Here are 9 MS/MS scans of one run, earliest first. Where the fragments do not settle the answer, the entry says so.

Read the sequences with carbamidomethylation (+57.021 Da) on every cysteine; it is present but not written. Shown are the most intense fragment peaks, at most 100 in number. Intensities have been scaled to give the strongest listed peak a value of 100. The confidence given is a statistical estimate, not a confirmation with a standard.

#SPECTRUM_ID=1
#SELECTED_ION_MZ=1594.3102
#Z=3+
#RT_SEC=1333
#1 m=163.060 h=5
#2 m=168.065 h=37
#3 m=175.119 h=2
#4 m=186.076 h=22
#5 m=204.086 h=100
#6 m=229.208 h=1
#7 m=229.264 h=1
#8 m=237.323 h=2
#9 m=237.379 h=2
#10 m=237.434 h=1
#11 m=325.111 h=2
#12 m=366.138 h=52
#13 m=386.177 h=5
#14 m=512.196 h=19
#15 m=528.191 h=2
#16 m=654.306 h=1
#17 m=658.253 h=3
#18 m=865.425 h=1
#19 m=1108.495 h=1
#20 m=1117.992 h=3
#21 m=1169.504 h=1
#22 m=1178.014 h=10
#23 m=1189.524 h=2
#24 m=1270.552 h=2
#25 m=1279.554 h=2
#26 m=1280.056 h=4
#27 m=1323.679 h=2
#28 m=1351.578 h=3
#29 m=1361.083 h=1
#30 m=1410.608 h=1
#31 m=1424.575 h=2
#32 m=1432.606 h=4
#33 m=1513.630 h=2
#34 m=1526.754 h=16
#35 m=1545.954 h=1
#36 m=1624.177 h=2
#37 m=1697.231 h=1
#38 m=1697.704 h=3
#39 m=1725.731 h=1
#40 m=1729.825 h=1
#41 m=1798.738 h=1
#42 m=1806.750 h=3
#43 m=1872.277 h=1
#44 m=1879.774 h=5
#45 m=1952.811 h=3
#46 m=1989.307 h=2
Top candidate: no peptide assigned

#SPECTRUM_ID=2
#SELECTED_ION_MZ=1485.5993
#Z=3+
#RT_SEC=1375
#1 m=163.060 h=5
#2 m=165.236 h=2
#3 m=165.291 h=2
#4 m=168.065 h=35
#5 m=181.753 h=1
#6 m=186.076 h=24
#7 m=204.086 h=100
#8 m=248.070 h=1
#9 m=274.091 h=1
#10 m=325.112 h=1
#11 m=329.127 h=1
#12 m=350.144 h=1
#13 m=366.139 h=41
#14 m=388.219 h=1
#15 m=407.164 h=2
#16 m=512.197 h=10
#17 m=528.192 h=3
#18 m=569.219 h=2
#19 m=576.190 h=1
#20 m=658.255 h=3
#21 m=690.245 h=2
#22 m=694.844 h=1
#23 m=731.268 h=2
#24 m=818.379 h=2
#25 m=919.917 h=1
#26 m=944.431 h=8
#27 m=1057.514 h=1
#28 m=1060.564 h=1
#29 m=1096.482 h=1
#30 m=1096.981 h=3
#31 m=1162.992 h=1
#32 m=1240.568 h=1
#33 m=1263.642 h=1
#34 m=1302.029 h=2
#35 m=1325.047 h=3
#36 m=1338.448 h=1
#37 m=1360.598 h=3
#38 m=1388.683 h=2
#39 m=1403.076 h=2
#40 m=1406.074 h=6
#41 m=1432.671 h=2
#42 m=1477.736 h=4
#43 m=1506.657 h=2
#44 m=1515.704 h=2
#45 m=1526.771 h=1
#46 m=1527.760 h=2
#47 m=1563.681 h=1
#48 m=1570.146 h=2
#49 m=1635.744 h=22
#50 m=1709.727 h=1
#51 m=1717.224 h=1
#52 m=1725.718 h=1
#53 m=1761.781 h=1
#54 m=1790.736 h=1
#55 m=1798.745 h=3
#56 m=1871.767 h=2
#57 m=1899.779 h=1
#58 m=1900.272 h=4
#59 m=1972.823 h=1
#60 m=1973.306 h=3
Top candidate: no confident match

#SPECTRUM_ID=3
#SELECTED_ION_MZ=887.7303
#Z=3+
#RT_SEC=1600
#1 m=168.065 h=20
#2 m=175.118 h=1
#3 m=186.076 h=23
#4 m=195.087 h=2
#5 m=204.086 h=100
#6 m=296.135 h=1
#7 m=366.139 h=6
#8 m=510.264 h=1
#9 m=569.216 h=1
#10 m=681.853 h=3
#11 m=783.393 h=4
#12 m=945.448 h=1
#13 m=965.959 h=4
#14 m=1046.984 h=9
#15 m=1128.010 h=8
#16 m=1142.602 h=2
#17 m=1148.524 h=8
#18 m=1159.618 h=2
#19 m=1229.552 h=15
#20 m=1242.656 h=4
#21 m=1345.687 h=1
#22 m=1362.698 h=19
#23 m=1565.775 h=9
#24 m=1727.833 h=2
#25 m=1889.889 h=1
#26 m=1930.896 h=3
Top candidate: GHTLTLN[Glycan:HexNAc5Hex3]FTR (90%)
Annotated peaks: oxonium HexNAc at 204.086, oxonium HexNAc-H2O at 186.076, oxonium HexNAc-2H2O at 168.065, Y1 at 1362.698, Y2 at 1565.775, oxonium HexHexNAc at 366.139, Y2++ at 783.393, Y1++ at 681.853, b2 at 195.087, Y3 at 1727.833, Y0 at 1159.618, Y4 at 1889.889, b3 at 296.135, y1 at 175.118, b5 at 510.264, Y4++ at 945.448

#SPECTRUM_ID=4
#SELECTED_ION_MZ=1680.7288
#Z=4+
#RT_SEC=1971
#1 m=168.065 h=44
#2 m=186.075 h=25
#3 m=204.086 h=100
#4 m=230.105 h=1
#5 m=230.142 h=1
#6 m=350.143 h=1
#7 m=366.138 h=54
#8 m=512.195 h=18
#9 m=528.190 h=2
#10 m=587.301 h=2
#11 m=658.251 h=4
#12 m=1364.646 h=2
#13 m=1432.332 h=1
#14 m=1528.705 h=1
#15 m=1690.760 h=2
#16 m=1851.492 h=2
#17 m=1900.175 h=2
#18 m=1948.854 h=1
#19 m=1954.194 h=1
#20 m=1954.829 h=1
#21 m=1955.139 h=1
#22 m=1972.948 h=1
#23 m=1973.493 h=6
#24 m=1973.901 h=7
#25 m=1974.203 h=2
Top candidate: no reliable match

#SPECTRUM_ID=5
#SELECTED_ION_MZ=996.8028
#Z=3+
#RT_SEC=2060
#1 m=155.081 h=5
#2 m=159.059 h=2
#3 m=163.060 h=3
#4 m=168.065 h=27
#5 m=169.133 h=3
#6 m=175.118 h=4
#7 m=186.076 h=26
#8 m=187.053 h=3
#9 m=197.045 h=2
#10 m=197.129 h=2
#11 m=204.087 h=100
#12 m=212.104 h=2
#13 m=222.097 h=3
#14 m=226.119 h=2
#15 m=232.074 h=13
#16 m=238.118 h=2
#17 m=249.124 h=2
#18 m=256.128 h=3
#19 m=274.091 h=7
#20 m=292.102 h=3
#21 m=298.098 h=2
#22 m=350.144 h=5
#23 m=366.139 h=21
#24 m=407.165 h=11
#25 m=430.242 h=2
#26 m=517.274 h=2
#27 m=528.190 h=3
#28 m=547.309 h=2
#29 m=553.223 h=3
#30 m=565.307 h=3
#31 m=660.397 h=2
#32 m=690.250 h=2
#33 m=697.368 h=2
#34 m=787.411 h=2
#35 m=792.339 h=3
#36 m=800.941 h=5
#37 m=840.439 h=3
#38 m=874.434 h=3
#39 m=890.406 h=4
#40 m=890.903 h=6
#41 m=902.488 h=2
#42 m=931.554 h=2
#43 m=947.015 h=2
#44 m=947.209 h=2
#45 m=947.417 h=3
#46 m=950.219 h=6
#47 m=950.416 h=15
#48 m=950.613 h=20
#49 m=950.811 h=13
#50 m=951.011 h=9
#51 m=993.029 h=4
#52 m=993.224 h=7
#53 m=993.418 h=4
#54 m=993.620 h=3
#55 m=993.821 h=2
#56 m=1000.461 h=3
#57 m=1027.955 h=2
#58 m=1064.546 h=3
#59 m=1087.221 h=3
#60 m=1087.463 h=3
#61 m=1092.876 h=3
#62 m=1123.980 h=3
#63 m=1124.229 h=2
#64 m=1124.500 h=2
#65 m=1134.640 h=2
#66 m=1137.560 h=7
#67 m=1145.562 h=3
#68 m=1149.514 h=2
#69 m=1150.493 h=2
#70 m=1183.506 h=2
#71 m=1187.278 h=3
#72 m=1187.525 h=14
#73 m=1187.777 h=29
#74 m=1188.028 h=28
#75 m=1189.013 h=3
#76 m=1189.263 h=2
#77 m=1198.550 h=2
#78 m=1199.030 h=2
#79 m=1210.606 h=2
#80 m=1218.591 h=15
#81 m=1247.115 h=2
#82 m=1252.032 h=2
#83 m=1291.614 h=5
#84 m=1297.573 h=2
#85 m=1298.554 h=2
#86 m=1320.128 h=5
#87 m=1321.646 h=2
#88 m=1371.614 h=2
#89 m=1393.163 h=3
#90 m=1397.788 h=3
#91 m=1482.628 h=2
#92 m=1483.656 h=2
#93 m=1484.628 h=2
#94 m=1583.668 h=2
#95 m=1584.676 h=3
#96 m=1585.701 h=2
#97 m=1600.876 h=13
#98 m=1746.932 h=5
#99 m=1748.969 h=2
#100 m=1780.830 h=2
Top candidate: VPGNVTAVLGETLK with an N-glycan of about 1591 Da, composition not settled (90%)
Annotated peaks: oxonium HexNAc at 204.087, oxonium HexNAc-2H2O at 168.065, oxonium HexNAc-H2O at 186.076, oxonium HexHexNAc at 366.139, Y1 at 1600.876, Y1+Fuc at 1746.932, Y1++ at 800.941, oxonium Hex2HexNAc at 528.190, Y5++ at 1145.562, Y4++ at 1064.546, a2 at 169.133, Y0 at 1397.788, y5 at 547.309, y6 at 660.397, Y2++ at 902.488, y9 at 931.554, b2 at 197.129

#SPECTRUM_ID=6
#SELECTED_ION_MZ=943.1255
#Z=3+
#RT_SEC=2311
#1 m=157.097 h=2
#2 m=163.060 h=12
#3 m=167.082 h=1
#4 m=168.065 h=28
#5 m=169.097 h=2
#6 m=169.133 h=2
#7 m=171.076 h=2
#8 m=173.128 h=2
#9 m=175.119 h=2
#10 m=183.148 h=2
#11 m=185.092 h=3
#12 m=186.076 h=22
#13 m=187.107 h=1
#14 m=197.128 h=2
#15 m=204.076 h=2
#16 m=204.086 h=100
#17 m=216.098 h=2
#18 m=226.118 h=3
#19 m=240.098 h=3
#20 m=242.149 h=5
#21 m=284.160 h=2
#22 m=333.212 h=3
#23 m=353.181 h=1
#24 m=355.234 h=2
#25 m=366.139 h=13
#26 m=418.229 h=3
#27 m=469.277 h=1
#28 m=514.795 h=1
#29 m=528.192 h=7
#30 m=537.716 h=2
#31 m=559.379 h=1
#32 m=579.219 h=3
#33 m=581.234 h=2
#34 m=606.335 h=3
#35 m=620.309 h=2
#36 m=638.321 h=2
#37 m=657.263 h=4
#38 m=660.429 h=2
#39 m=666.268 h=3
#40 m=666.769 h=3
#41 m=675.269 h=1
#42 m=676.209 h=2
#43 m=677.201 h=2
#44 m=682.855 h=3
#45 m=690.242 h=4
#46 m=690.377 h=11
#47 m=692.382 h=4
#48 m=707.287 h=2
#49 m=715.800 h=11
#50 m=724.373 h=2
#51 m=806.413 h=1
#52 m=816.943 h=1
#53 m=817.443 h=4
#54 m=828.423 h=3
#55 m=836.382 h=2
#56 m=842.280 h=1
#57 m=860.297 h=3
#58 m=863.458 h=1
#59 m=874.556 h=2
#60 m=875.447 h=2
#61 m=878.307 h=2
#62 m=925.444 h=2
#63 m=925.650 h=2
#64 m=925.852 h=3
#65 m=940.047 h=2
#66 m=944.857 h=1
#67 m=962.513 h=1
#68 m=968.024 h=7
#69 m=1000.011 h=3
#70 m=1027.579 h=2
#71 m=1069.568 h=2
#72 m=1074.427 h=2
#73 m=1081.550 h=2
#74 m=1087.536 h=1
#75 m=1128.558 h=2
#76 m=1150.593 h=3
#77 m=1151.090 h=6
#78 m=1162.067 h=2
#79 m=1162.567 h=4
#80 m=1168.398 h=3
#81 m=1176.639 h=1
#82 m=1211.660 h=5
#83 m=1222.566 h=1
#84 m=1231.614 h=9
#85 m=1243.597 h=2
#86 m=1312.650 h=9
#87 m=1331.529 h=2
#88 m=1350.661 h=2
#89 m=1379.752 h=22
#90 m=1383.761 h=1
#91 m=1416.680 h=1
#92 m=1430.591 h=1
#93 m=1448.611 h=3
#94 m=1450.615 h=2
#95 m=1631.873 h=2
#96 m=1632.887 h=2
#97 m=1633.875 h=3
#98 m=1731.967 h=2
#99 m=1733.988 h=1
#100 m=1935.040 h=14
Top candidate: LQLSNGN[Glycan:HexNAc3Hex3]MTLTLLSVK (90%)
Annotated peaks: oxonium HexNAc at 204.086, oxonium HexNAc-2H2O at 168.065, oxonium HexNAc-H2O at 186.076, Y1 at 1935.040, oxonium HexHexNAc at 366.139, Y5++ at 1312.650, Y4++ at 1231.614, Y1++ at 968.024, oxonium Hex2HexNAc at 528.192, Y3++ M+1 at 1151.090, b2 at 242.149, Y3++ at 1150.593, y3 at 333.212, SV-H2O internal at 169.097, y6 at 660.429, y8 at 874.556, Y2++ at 1069.568, Y0 at 1731.967, b3 at 355.234, SV internal at 187.107, y5 at 559.379

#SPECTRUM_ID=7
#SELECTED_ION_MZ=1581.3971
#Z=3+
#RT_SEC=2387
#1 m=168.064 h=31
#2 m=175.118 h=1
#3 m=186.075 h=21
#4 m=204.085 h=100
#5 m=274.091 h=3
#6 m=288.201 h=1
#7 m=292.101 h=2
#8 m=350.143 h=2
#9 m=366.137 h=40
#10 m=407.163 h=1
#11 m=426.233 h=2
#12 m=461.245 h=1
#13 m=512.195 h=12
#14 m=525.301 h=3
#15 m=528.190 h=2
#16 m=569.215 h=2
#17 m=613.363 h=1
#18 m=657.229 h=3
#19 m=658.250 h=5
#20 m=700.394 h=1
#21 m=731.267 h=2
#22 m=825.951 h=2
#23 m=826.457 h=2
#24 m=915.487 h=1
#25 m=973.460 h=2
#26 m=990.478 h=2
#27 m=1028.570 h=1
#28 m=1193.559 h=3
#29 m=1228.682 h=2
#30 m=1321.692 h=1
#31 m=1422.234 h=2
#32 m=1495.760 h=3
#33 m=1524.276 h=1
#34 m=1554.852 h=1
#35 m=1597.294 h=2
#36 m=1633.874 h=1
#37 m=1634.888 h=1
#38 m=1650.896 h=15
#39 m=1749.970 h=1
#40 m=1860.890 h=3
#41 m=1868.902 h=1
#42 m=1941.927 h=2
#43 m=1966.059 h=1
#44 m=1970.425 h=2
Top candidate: no confident match

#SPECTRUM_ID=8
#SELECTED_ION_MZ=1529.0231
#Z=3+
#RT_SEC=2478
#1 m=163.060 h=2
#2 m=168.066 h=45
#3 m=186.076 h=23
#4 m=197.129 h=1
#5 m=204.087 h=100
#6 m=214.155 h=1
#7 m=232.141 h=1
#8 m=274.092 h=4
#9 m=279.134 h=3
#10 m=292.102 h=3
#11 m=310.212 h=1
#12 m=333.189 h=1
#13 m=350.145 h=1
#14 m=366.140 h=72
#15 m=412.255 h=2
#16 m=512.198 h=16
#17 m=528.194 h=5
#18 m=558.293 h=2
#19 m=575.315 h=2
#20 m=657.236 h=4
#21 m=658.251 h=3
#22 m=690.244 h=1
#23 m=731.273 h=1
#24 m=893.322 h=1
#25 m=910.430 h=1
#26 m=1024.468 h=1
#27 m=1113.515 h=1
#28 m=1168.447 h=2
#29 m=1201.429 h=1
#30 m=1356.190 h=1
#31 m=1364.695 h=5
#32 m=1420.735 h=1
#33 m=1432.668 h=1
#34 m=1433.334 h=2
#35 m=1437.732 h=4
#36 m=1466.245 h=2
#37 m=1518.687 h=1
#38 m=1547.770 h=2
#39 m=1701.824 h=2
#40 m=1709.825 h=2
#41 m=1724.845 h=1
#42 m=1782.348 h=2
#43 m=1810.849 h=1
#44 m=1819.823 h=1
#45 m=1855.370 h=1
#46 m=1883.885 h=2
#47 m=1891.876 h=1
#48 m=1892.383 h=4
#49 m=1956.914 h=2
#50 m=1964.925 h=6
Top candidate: no confident match

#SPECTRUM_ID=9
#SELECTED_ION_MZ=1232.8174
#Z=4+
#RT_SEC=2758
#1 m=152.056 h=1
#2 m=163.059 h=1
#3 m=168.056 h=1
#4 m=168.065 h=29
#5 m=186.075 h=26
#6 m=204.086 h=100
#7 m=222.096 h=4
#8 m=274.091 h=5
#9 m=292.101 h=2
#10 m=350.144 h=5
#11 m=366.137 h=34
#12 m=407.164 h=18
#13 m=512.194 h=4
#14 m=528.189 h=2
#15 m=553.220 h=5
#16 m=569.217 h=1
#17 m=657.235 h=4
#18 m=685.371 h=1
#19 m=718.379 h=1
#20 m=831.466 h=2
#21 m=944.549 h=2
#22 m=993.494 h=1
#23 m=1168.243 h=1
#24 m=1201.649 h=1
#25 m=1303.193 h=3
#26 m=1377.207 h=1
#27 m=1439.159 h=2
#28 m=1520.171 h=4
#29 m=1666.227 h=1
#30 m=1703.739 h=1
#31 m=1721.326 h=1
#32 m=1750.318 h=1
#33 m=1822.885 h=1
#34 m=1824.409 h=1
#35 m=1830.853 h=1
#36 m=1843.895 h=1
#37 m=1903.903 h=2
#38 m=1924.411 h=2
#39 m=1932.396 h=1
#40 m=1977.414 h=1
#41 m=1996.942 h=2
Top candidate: unidentified

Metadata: The protein sample was treated with trypsin for digestion. The peptide ions were fragmented by HCD.